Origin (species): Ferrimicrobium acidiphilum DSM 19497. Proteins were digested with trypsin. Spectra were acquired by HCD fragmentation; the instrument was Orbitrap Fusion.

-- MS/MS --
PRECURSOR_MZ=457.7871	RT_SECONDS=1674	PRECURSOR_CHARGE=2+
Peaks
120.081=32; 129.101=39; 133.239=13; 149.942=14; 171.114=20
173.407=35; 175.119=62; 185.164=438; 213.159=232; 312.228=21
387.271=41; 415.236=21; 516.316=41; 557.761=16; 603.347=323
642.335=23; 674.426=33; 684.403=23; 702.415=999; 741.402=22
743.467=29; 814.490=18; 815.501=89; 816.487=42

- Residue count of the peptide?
  Length: 8 residues.

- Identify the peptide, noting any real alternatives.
  1) VIVSQ(+0.98)LVR | confident

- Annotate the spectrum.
  y1+ at 175.119 | a2+ at 185.164 | b2+ at 213.159 | b3+ at 312.228 | y3+ at 387.271 | y4+ at 516.316 | y5+ at 603.347 | y6-H2O+ at 684.403 | y6+ at 702.415 | y7+ at 815.501

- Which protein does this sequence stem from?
  DNA-directed RNA polymerase subunit beta (rpoB, A0A0D8FWV3), residues 134 to 141.

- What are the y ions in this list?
  y1, y3, y4, y5, y6 and y7.